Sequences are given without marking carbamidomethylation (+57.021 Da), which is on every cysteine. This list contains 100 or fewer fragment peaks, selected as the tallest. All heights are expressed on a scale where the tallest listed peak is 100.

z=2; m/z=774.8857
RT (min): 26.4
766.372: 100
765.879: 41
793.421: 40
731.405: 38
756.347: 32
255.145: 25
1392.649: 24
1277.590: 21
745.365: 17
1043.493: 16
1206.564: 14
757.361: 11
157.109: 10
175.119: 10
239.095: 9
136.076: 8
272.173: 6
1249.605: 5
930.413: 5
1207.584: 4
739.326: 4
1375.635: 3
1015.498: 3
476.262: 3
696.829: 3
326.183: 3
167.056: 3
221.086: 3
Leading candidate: RPMQQDSSIYAPR - 0.99
Chemical formula: C65H105N21O21S; Error: +3.5 ppm; Bonds covered: 7 of 12; Protein match: Cell division protein FtsZ (ftsZ, Q57C84); Observed mass: 1547.757 Da; Order not fixed by the main ion series: P2-D6
Assigned peaks: 766.372 precursor-NH3^2+ | 765.879 precursor-H2O^2+ | 793.421 y7 | 756.347 b6 | 255.145 y2-NH3 | 1392.649 y12 | 1277.590 b11 | 1043.493 b9 | 1206.564 b10 | 157.109 y1-H2O | 175.119 y1 | 136.076 immonium Y | 272.173 y2 | 1249.605 a11 | 930.413 b8 | 739.326 b6-NH3 | 1375.635 y12-NH3 | 1015.498 a9 | 696.829 y12^2+ | 326.183 y3-NH3

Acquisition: This sample is of Brucella abortus origin. Recorded for this sample: strain: 104-M; material: cells. The peptides come from proteins digested with trypsin. Which instrument? Q Exactive.